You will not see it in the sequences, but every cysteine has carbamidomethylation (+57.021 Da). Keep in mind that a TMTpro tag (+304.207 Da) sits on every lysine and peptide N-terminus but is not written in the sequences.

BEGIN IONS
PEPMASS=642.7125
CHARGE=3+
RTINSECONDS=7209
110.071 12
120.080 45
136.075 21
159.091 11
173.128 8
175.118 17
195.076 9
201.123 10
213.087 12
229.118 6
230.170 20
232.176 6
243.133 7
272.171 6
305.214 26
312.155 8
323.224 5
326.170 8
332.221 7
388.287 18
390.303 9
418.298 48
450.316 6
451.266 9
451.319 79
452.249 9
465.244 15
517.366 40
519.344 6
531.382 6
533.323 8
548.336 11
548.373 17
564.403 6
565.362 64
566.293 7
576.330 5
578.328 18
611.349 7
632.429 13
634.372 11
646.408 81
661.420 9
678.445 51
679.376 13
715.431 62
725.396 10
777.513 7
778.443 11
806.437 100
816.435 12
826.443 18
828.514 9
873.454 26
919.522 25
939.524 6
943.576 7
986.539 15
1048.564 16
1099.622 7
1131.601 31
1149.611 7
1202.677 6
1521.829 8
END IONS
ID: LVECLETVLNK (confident)
Intensity explained: 54% | Cleavages seen: 10 of 10 | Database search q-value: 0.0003 | Protein match: AP-2 complex subunit alpha-1 (Ap2a1, P17426) | Protein positions: 280-290 | Protein's organism: Mus musculus | Precursor neutral mass: 1925.116 Da | Order not fixed by the main ion series: none
Ion assignments: 173.128 -> int. TV-CO; 201.123 -> int. TV; 229.118 -> int. VE; 243.133 -> int. LE; 305.214 -> tag ion; 390.303 -> a1; 418.298 -> b1; 451.319 -> y1; 517.366 -> b2; 548.336 -> y2-NH3; 565.362 -> y2; 646.408 -> b3; 661.420 -> y3-NH3; 678.445 -> y3; 777.513 -> y4; 778.443 -> a4; 806.437 -> b4; 919.522 -> b5; 1048.564 -> b6; 1131.601 -> b7-H2O; 1149.611 -> b7
Further peaks fit a co-eluting peptide: CLFTLLGHLDYIR/3 at m/z 642.36, with 175.118 -> y1; 451.266 -> y3; 566.293 -> y4; 578.328 -> b2; 679.376 -> y5; 725.396 -> b3; 816.435 -> y6; 826.443 -> b4; 873.454 -> y7; 939.524 -> b5; 986.539 -> y8; 1099.622 -> y9

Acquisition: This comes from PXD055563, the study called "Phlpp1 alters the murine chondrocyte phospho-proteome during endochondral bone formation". Sample: Mus musculus. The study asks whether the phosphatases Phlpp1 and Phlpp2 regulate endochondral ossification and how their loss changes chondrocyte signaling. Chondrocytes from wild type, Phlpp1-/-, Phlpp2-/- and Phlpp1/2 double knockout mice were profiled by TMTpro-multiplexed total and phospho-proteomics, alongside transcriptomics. Experimental condition: material: chondrocytes; extract: total protein (unenriched); fraction: 02. Proteolysis: trypsin. These spectra were measured on Orbitrap Fusion Lumos.